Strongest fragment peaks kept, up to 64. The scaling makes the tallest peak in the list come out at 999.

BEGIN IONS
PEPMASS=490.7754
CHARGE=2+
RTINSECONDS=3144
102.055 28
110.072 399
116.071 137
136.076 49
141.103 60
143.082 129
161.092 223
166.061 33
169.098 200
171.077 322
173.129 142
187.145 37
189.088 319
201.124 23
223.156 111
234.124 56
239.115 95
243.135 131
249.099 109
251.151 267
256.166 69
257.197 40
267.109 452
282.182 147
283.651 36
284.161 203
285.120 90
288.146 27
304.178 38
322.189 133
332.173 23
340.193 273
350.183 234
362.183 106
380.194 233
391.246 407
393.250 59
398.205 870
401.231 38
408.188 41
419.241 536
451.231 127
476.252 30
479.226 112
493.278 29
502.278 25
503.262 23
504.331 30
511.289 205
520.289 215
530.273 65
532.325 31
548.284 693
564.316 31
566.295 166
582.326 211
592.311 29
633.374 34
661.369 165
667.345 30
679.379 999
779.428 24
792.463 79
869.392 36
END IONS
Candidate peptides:
1. STIPALHEI (confident, 99%)
Calculated monoisotopic mass: 979.5338 Da
Intensity explained: 74%
Protein match: Mucin-16 (MUC16, Q8WXI7)
Protein positions: 10343-10351
Organism: Homo sapiens
Measured neutral mass: 979.536 Da
Order taken from the database: S1-T2, H7-I9
Peak annotations: 398.205 (y3) | 511.289 (y4) | 582.326 (y5) | 679.379 (y6) | 340.193 (y6^2) | 792.463 (y7) | 189.088 (b2) | 243.135 (y2-H2O) | 380.194 (y3-H2O) | 493.278 (y4-H2O) | 564.316 (y5-H2O) | 661.369 (y6-H2O) | 171.077 (b2-H2O) | 284.161 (b3-H2O) | 161.092 (a2) | 141.103 (internal PA-CO) | 169.098 (internal PA) | 223.156 (internal LH-CO) | 239.115 (internal HE-CO) | 249.099 (internal HE-H2O) | 251.151 (internal LH) | 267.109 (internal HE) | 282.182 (internal IPA) | 322.189 (internal ALH) | 419.241 (internal PALH) | 451.231 (internal ALHE) | 548.284 (internal PALHE) | 102.055 (imm. E) | 110.072 (imm. H)

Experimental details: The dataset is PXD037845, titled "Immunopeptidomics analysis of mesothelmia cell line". Organism(s): Homo sapiens. The workflow contained no protease digestion step. Instrument: Orbitrap Fusion.